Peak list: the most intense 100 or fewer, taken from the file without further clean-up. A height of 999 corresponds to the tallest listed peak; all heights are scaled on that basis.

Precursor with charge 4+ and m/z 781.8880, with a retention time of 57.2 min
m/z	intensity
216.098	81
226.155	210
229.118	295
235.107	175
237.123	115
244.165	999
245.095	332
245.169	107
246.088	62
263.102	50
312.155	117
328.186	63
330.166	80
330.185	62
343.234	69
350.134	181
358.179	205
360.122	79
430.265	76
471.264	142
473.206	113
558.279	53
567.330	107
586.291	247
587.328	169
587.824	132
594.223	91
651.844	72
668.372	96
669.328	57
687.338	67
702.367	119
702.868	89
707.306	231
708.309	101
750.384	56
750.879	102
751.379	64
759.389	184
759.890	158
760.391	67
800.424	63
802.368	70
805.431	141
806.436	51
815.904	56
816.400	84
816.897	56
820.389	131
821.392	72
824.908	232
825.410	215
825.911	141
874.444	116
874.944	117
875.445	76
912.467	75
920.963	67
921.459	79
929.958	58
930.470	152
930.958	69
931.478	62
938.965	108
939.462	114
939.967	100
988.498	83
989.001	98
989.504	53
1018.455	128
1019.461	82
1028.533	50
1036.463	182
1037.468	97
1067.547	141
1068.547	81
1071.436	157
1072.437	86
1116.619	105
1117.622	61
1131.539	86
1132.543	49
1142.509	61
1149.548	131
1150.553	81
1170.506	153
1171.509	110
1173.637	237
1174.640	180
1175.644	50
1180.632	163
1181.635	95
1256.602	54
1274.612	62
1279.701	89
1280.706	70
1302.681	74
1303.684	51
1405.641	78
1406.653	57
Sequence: SFDPM(ox)IIDTLVEVMNTEGPTLHTHSVPK
Confidence in the match: 0.99
Modifications: oxidation on M5 | Molecular formula: C137H218N34O45S2 | Calculated mass: 3123.5257 Da | Bonds covered: 21 of 27 | Protein: Glutathione reductase (gor, B6EP79) | Location: 205-232 | Species: Aliivibrio salmonicida
Ions assigned: 244.165 is y2; 343.234 is y3; 430.265 is y4; 567.330 is y5; 668.372 is y6; 805.431 is y7; 1116.619 is y10; 1173.637 is y11; 587.328 is y11++; 1302.681 is y12; 651.844 is y12++; 702.367 is y13++; 759.389 is y14++; 824.908 is y15++; 874.444 is y16++; 938.965 is y17++; 988.498 is y18++; 235.107 is b2; 350.134 is b3; 594.223 is b5; 707.306 is b6; 820.389 is b7; 1036.463 is b9; 1149.548 is b10; 226.155 is y2-H2O; 750.384 is y14-H2O++; 750.879 is y14-NH3++; 815.904 is y15-H2O++; 816.400 is y15-NH3++; 929.958 is y17-H2O++; 1018.455 is b9-H2O; 1131.539 is b10-H2O; 216.098 is int(NT); 229.118 is int(ID); 245.095 is int(PM(ox)); 246.088 is int(MN); 263.102 is int(FD); 312.155 is int(IDT-H2O); 328.186 is int(VEV); 330.166 is int(IDT); 358.179 is int(PM(ox)I); 360.122 is int(DPM(ox)); 471.264 is int(PM(ox)II); 473.206 is int(DPM(ox)I); 586.291 is int(PM(ox)IID); 687.338 is int(PM(ox)IIDT); 245.169 is y2 isotope; 702.868 is y13++ isotope; 708.309 is b6 isotope; 751.379 is y14-NH3++ isotope; 759.890 is y14++ isotope; 760.391 is y14++ 2nd isotope; 806.436 is y7 isotope; 816.897 is y15-NH3++ isotope; 821.392 is b7 isotope; 825.410 is y15++ isotope; 825.911 is y15++ 2nd isotope; 874.944 is y16++ isotope; 875.445 is y16++ 2nd isotope; 939.462 is y17++ isotope; 939.967 is y17++ 2nd isotope; 989.001 is y18++ isotope; 989.504 is y18++ 2nd isotope; 1019.461 is b9-H2O isotope; 1037.468 is b9 isotope; 1117.622 is y10 isotope; 1132.543 is b10-H2O isotope; 1150.553 is b10 isotope; 1174.640 is y11 isotope; 1175.644 is y11 2nd isotope; 1303.684 is y12 isotope
Another precursor seems to contribute: TYDTDRDGFVISGGGGM(ox)VVIEELEHALAR, charge 4, m/z 781.63; its peaks: 1067.547 is y9; 1071.436 is b9; 1170.506 is b10; 1180.632 is y10; 1279.701 is y11

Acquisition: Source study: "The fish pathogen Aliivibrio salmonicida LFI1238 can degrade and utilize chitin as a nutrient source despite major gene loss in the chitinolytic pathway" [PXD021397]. Species: Aliivibrio salmonicida LFI1238. Experimental condition: strain: LFI1238; medium: minimal medium with 1% beta-chitin as sole carbon source; time: mid-exponential phase. Proteolysis: trypsin. Instrument used: Q Exactive. Fragmentation used: HCD.